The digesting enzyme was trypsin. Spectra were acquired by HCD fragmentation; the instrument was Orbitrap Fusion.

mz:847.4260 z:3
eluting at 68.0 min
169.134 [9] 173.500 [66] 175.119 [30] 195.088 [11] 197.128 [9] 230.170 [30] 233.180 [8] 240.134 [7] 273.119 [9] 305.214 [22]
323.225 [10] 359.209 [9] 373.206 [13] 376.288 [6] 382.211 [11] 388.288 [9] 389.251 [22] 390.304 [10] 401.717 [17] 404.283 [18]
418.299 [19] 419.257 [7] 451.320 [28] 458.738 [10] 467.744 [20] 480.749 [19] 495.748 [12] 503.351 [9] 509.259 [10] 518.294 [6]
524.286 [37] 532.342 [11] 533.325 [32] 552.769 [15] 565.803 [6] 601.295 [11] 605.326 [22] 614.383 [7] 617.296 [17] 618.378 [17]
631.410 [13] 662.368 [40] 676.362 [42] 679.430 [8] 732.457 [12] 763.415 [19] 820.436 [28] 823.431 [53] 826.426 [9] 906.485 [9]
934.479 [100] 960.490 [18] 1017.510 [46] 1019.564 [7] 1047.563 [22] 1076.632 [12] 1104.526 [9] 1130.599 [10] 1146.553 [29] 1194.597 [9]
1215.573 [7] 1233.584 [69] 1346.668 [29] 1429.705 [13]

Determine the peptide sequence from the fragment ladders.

The precursor ion at m/z 847.4260 carries charge 3+, so its neutral mass is 2539.256 Da.

Series: y; read from: C-terminus; start: water plus a proton (19.018):
y1 175.119: +156.101 = R
y3 389.251: +214.132 = a gap, perhaps L/I + T
y4 518.294: +129.043 = E
y5 605.326: +87.032 = S
y6 676.362: +71.036 = A
y7 823.431: +147.069 = F
y8 960.490: +137.059 = H
y9 1017.510: +57.020 = G
y10 1146.553: +129.043 = E
y11 1233.584: +87.031 = S
y12 1346.668: +113.084 = L/I
Remaining mass between the last y ion and MH+: 1193.60 = an unread stretch

The b series goes from the N-terminus, and its starting value is a proton (1.007):
b1 418.299: +417.292 = L/I with the terminal +304.21
b2 533.325: +115.026 = D
b3 662.368: +129.043 = E
b4 763.415: +101.047 = T
b5 820.436: +57.021 = G
b6 934.479: +114.043 = N
b7 1047.563: +113.084 = L/I
b8 1194.597: +147.034 = M(+15.99)

Combined: [+304.2071]-LDETGNLM[+15.9949]LSEGHFASE[214.132 Da]R. These steps give only the mass of each gap. Each L may be isoleucine.

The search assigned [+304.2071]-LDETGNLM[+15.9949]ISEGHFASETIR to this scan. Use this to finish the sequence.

TI accounts for the 214.132 gap (calc. 214.132).
Whole peptide: calculated 2539.255 Da, measured 2539.256.

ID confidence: secure, 99%
Peaks accounted for: 175.12 -> y1+, 195.09 -> GH internal, 273.12 -> TGN internal, 305.21 -> cleaved tag, 389.25 -> y3+, 390.30 -> a1+, 418.30 -> b1+, 480.75 -> y8++, 509.26 -> y9++, 518.29 -> y4+, 533.33 -> b2+, 605.33 -> y5+, 617.30 -> y11++, 662.37 -> b3+, 676.36 -> y6+, 763.42 -> b4+, 820.44 -> b5+, 823.43 -> y7+, 906.49 -> a6+, 934.48 -> b6+, 960.49 -> y8+, 1017.51 -> y9+, 1019.56 -> a7+, 1047.56 -> b7+, 1130.60 -> b8-CH4SO+, 1146.55 -> y10+, 1194.60 -> b8+, 1215.57 -> y11-H2O+, 1233.58 -> y11+, 1346.67 -> y12+, 1429.71 -> y13-CH4SO+